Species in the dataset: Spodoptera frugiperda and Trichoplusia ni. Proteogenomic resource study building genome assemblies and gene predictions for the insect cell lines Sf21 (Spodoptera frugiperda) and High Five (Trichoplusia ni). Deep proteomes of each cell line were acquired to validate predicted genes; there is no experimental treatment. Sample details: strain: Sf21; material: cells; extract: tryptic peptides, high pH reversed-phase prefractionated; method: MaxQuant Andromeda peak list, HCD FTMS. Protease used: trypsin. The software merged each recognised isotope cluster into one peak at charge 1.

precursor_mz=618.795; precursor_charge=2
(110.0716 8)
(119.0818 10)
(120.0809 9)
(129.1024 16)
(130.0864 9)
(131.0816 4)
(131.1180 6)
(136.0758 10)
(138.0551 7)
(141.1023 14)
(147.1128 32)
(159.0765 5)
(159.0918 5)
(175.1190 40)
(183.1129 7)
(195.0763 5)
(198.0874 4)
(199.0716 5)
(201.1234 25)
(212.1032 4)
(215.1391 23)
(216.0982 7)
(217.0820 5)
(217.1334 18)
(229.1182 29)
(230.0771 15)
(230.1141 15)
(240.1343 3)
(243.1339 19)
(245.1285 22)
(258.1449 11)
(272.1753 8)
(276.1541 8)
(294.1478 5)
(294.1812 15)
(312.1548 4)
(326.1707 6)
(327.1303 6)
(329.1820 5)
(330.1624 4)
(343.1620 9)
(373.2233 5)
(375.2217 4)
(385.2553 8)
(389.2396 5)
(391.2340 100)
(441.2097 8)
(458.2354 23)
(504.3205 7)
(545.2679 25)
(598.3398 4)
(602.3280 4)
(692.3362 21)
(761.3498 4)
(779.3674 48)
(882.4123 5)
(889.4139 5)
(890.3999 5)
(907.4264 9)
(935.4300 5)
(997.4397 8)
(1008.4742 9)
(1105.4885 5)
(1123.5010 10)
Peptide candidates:
#1 IDTQSFSPADR, near certain
Mods: none | Calculated mass: 1235.5782 Da | Share of listed intensity explained: 27% | Backbone bonds with an ion: 6 of 10 | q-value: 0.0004 | Protein match: non-specific serine/threonine protein kinase (SFRICE_002430, A0A2H1VAY4) | Protein's organism: Spodoptera frugiperda
Labelled peaks:
175.1190	y1+
229.1182	b2+
201.1234	a2+
545.2679	y5+
458.2354	y4+
1123.5010	y10+
120.0809	imm F
1008.4742	y9+
907.4264	y8+
441.2097	y4-NH3+
889.4139	y8-H2O+
890.3999	y8-NH3+
1105.4885	y10-H2O+
312.1548	b3-H2O+
330.1624	b3+
761.3498	b7-H2O+